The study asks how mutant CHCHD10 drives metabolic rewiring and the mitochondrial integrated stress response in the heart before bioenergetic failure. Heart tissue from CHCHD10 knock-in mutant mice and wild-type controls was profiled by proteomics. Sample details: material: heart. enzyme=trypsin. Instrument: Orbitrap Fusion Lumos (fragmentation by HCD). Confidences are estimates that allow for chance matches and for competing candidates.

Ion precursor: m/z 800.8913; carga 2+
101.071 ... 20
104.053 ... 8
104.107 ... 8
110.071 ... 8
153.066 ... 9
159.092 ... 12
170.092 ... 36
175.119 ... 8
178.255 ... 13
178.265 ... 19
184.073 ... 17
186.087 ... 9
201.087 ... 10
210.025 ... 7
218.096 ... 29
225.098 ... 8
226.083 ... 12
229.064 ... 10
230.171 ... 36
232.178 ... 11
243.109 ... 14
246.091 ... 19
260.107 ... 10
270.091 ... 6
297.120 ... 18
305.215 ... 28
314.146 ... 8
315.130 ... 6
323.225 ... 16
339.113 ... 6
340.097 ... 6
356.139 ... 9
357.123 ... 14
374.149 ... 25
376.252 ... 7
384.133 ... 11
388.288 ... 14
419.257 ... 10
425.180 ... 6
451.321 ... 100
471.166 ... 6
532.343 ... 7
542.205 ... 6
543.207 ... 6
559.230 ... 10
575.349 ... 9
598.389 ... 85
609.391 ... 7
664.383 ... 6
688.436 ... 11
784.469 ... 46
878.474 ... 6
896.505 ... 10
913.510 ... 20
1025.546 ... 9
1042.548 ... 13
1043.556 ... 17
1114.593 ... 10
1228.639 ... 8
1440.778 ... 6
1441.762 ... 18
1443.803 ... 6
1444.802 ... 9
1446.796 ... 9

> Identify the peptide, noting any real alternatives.
NMQNAEEWFK[+304.2071], probability 0.99

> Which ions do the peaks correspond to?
{"y1": 451.321, "y2": 598.389, "y3": 784.469, "a2": 218.096, "whole tag": 305.215, "b3": 374.149, "imm Q": 101.071, "y4": 913.510, "b2": 246.091, "int NAE-H2O": 297.120, "b3-NH3": 357.123, "int QN": 243.109, "y5": 1042.548, "imm W": 159.092, "b2-NH3": 229.064, "int MQ": 260.107, "b5": 559.230, "int AE": 201.087, "b3-H2O": 356.139, "int NA": 186.087, "int QNA": 314.146, "imm M": 104.053, "int NAE": 315.130, "b4-NH3": 471.166, "b5-NH3": 542.205}

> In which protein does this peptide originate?
Neurofilament light polypeptide (Nefl, P08551), residues 273 to 282.